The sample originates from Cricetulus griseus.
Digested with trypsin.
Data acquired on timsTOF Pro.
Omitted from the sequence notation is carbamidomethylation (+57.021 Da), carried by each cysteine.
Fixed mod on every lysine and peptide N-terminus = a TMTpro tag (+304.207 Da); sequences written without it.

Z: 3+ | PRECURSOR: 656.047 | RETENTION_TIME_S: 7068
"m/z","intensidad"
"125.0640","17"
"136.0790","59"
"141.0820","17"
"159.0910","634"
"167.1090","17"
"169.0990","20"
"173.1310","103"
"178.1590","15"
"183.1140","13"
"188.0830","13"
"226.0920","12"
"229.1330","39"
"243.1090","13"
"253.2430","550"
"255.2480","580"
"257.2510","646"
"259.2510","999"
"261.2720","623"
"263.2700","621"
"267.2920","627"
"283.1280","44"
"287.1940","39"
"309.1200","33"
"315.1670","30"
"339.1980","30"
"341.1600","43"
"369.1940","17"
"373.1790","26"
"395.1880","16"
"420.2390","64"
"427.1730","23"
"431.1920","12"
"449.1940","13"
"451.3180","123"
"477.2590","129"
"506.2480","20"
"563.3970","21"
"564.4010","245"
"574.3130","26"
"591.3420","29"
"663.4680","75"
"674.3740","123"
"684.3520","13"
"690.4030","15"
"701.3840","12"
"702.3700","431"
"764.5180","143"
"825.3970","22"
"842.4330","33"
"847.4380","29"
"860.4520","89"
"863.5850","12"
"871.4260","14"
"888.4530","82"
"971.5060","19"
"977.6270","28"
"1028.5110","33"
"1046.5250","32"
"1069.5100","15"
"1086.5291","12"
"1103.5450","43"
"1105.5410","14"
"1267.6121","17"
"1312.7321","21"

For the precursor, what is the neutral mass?
From (m/z − 1.00728) × 3 we get 1965.119 Da.

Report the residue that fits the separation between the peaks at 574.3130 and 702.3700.
The gap equals 128.0570 and corresponds to glutamine (Q), which has a residue mass of 128.0586.

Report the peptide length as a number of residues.
Number of residues: 13.

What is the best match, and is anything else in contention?
DGPQWTGGVTVLK, 0.99

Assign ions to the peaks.
y(1) (451.3180); y(2) (564.4010); y(3) (663.4680); y(4) (764.5180); y(5) (863.5850); y(7) (977.6270); b(1) (420.2390); b(2) (477.2590); b(3) (574.3130); b(4) (702.3700); b(5) (888.4530); b(7) (1046.5250); b(8) (1103.5450); b(5)-NH3 (871.4260); b(7)-H2O (1028.5110); a(4) (674.3740); a(5) (860.4520); internal TGGV (315.1670); immonium W (159.0910)

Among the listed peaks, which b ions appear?
b1, b2, b3, b4, b5, b7 and b8.

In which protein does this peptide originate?
Cation-independent mannose-6-phosphate receptor (Igf2r, A0A8C2MX50), residues 1443 to 1455 (shared; other genes: 1).